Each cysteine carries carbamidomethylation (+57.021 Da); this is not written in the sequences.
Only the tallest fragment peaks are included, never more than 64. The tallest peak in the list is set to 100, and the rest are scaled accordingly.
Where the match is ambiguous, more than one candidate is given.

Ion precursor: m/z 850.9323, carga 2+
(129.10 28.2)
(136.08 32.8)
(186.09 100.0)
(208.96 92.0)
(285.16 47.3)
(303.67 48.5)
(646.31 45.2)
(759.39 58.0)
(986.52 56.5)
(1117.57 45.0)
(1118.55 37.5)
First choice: ANVAEVMNIIGEVEGR
P(correct): 90%
Next best: none
Modifications: none
Molecular formula: C71H121N21O25S
Calculated monoisotopic mass: 1699.8563 Da
Precursor mass error: -3.7 ppm
Share of listed intensity explained: 60%
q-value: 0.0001
Residues the ladder does not order: A1-N2, A4-V6, N8-I9, G11-R16
Peak assignments: 186.09 = b2, 285.16 = b3, 646.31 = y6, 759.39 = y7, 986.52 = y9, 1117.57 = y10

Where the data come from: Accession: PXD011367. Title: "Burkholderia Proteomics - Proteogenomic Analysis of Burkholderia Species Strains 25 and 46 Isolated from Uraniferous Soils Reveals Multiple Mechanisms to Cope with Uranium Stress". Material from Burkholderia sp. H5.7(2011) was analysed. Conditions of this sample: strain: SRS-46; genome: SAMN08567954; material: cells; treatment: untreated (no uranium); dose: 0 µM uranium; time: 1 day; medium: 4 M medium with 0.04% yeast extract. Digestion enzyme: trypsin. The data come from Q Exactive.